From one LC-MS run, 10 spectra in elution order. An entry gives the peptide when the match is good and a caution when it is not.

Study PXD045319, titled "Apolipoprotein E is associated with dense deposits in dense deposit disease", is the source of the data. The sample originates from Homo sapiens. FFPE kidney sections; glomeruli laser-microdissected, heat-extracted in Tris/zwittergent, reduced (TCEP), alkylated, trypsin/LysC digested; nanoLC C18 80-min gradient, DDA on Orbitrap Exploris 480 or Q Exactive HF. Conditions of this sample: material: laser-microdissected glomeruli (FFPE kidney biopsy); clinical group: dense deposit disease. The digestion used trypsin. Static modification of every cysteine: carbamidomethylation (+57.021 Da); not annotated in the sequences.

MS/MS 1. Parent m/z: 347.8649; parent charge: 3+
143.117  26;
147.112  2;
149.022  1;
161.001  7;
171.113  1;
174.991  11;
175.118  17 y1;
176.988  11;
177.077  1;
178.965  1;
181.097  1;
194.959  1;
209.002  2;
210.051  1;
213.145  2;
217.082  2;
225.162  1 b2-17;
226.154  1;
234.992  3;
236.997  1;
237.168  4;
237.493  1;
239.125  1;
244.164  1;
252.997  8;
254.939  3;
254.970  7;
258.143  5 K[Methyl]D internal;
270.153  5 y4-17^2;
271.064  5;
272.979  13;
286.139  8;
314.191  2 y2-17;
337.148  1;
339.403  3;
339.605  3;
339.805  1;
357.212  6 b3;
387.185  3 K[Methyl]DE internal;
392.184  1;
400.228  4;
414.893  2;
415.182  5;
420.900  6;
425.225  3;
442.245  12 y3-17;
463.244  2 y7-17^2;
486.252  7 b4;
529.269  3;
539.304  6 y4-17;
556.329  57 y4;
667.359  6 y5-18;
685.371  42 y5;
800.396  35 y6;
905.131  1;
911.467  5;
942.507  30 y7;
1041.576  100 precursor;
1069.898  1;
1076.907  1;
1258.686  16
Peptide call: VK[Methyl]DEPQRR (confidence 0.85)
Bond coverage: 5 of 7 | Precursor neutral mass: 1040.573 Da

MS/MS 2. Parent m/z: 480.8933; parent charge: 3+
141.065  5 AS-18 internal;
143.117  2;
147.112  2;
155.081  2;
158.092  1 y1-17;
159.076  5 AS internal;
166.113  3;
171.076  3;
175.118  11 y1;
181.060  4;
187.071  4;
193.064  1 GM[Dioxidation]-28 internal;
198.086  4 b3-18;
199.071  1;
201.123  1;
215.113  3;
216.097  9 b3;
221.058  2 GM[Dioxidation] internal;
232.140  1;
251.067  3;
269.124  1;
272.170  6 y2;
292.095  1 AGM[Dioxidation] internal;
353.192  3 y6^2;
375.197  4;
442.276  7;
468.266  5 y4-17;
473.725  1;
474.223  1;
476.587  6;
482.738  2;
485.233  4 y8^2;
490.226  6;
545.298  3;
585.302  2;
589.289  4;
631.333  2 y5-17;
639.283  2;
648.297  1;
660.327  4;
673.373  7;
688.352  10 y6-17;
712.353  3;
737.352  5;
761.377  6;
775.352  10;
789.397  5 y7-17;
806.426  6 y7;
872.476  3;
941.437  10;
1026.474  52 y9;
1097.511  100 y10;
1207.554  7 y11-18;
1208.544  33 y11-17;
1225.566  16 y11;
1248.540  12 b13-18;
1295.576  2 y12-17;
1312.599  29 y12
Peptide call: GASQAGM[Dioxidation]TGYGRPR (confidence 0.90)
Bond coverage: 9 of 13 | Precursor neutral mass: 1439.658 Da

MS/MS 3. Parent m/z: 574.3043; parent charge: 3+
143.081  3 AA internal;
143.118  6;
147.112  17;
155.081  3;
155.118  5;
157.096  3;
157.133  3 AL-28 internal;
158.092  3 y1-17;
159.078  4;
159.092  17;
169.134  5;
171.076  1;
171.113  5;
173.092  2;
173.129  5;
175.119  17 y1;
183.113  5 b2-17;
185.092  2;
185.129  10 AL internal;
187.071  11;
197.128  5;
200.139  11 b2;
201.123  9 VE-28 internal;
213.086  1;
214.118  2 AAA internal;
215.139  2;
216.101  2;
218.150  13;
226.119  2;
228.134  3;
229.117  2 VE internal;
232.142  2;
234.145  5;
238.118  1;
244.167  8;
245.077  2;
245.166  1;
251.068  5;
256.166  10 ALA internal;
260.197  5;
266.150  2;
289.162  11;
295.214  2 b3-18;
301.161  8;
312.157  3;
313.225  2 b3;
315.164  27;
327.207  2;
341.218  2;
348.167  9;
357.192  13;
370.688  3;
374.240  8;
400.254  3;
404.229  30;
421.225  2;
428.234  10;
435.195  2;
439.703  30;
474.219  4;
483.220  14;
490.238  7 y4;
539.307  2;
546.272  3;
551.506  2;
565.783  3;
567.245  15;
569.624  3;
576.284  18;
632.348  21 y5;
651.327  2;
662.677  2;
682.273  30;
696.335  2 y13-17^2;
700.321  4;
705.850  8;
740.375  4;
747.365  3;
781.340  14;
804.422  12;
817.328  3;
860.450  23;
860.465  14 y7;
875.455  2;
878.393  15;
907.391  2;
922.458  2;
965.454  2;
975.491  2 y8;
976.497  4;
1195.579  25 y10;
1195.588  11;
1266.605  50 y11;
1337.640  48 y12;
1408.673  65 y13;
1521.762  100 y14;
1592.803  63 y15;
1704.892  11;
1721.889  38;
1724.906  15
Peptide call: KALAAAGYDVEK[Methyl]NNSR (confidence 0.90)
Bond coverage: 11 of 15 | Precursor neutral mass: 1719.891 Da

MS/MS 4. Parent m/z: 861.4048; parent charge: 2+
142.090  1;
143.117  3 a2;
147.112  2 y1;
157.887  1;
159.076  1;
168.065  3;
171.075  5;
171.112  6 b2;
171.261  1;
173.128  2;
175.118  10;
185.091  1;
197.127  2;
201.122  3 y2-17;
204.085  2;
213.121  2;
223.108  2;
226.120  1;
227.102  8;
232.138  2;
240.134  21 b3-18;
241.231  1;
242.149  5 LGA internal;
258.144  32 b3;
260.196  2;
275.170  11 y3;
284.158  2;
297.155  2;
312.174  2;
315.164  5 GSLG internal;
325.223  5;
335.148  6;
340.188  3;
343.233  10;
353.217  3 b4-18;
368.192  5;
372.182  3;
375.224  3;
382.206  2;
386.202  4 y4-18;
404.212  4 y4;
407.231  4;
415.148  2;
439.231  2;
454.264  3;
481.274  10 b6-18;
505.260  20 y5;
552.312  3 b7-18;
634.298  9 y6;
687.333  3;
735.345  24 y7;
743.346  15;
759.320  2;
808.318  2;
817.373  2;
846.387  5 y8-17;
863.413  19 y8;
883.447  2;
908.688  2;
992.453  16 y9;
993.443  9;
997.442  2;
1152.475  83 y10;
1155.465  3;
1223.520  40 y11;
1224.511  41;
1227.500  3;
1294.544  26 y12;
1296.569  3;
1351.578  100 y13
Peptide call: LGSLGAACEQTQ[Deamidated]TEGAK (confidence 0.99)
Bond coverage: 14 of 16 | Precursor neutral mass: 1720.795 Da

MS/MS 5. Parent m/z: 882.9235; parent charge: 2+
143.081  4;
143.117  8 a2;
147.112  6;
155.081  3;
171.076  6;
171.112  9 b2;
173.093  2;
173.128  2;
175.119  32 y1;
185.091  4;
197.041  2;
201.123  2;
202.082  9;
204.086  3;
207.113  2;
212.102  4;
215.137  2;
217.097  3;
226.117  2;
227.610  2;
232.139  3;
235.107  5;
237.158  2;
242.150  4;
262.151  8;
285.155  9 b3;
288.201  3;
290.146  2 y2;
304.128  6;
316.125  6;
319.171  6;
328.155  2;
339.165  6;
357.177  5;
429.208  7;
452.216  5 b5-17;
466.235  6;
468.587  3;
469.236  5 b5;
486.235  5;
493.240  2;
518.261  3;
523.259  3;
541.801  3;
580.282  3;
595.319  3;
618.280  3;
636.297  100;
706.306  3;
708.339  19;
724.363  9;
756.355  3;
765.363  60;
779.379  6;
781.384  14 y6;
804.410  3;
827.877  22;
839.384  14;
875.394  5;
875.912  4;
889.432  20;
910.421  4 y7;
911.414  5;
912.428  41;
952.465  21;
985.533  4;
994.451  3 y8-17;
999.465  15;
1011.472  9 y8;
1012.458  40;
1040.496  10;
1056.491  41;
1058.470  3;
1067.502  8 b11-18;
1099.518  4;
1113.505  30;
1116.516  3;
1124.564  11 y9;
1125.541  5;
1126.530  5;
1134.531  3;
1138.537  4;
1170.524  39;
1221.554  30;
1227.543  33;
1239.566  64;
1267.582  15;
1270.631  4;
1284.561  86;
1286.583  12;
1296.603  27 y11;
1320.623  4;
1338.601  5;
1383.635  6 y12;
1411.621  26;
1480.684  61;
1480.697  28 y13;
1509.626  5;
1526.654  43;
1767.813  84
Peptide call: VANPSGN[Deamidated]LTETYVQDR (confidence 0.50) / VANPSGNLTETYVQ[Deamidated]DR (confidence 0.25)
These differ only in where the modification sits.
Precursor neutral mass: 1763.832 Da

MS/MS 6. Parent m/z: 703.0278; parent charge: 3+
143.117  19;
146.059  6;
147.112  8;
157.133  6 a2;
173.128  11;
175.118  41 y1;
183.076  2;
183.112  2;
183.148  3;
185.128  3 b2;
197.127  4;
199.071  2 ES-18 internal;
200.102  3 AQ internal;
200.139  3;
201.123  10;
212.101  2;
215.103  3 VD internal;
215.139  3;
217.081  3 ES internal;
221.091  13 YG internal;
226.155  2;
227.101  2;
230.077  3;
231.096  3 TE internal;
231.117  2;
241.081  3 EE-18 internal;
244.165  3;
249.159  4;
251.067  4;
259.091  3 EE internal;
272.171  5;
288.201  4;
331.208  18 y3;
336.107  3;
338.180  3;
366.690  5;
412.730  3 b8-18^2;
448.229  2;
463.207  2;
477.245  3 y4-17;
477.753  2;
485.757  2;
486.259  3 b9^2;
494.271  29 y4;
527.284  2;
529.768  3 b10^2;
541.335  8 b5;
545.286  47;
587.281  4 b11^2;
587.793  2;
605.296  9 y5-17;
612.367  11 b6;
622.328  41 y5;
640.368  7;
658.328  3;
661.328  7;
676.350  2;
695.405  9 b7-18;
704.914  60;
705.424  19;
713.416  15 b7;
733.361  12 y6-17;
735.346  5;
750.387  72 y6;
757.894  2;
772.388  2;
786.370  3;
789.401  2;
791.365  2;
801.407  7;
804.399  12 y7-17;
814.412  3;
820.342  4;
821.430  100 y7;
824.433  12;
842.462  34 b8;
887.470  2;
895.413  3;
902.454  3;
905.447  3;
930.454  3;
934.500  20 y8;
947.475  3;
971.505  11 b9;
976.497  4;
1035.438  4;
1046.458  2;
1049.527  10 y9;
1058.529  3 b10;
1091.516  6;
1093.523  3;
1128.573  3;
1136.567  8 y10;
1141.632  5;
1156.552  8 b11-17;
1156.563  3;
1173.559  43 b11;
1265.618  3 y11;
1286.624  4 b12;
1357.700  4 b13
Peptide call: LAK[Methyl]VDATEESDLAQQYGVR (confidence 0.75) / LAKVD[Methyl]ATEESDLAQQYGVR (confidence 0.10)
These differ only in where the modification sits.
Precursor neutral mass: 2106.062 Da

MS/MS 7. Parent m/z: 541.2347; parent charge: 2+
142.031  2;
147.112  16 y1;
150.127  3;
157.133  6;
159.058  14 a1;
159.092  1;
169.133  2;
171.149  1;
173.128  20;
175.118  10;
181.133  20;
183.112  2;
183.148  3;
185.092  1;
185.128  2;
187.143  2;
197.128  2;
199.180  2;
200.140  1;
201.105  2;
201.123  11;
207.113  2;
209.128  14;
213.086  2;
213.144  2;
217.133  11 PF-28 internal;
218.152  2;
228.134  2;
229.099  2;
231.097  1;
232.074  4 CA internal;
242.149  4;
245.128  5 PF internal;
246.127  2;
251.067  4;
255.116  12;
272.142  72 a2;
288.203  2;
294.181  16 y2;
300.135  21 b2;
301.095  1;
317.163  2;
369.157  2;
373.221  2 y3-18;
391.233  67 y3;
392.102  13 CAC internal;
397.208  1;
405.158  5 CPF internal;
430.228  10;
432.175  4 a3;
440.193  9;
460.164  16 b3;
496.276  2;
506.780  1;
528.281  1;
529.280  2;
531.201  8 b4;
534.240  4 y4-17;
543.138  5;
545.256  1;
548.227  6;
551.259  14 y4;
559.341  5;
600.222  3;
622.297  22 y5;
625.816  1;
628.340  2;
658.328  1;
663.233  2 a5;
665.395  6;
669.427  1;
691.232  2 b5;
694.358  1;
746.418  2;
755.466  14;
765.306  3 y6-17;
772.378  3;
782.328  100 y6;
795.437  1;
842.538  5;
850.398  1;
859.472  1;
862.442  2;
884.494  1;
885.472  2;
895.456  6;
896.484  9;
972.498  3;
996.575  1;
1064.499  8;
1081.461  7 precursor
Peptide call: [Delta:H(2)C(2)]-CLCACPFK (confidence 0.90)
Bond coverage: 6 of 7 | Precursor neutral mass: 1080.455 Da

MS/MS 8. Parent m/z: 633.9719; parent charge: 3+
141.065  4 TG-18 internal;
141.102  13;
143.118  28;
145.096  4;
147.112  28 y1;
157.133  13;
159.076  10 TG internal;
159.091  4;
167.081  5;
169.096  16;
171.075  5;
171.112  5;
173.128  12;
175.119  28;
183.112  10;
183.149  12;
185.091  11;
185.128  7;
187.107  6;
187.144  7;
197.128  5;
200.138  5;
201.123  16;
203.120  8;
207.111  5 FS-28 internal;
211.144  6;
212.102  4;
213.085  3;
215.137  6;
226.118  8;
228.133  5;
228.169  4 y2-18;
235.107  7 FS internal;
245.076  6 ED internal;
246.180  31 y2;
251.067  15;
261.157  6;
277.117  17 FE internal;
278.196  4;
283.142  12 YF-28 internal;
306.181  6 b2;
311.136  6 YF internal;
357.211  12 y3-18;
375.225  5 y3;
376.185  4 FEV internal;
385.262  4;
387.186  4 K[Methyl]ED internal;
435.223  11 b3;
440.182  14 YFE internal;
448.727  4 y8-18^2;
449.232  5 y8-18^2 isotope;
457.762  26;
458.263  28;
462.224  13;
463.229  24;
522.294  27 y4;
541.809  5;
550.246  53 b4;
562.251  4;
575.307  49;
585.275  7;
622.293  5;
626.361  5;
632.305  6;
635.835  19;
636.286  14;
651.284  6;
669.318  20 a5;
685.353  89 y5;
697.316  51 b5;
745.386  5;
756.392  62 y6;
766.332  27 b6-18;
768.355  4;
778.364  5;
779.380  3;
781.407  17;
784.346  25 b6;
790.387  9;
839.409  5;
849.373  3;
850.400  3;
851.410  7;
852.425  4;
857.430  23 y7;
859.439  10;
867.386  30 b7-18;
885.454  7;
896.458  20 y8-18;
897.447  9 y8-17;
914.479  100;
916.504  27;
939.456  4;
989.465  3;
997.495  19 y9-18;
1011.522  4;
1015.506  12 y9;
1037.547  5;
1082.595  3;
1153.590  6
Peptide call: YK[Methyl]EDFSTTGTAYFEVK (confidence 0.85)
Bond coverage: 13 of 15 | Precursor neutral mass: 1898.894 Da

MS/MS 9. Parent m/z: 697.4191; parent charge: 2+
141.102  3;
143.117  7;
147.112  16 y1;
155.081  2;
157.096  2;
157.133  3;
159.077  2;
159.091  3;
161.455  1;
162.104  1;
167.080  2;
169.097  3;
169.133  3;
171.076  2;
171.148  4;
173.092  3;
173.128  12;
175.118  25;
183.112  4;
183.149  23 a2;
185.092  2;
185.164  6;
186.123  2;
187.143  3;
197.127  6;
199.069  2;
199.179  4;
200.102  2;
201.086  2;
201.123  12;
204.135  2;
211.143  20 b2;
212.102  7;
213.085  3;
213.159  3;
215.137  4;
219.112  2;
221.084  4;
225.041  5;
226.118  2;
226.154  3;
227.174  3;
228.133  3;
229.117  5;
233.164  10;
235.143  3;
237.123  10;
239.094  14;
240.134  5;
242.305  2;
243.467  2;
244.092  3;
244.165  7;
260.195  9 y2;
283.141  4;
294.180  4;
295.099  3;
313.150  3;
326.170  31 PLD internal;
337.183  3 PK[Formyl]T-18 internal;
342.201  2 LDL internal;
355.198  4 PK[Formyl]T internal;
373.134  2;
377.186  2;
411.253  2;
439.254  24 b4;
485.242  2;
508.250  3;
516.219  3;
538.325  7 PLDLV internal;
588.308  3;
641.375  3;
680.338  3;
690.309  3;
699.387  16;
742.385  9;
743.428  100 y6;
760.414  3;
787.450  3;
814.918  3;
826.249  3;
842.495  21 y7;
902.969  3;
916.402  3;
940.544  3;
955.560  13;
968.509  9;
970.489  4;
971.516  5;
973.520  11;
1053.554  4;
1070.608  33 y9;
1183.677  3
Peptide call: IPLDLVPK[Formyl]TEIK (confidence 0.90)
Bond coverage: 7 of 11 | Precursor neutral mass: 1392.824 Da

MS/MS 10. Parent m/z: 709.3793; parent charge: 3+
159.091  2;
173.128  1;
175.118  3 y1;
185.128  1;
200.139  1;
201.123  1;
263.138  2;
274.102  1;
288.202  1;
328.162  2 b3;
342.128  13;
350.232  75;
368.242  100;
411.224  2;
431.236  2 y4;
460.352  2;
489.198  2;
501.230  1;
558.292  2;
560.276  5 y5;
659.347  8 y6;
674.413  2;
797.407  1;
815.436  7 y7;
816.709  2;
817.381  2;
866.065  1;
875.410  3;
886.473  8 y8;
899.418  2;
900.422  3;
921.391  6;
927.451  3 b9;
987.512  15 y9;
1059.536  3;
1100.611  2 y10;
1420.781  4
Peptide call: AQQVSQGLDVLTAK[Formyl]VENAAR (confidence 0.90)
Bond coverage: 10 of 19 | Precursor neutral mass: 2125.116 Da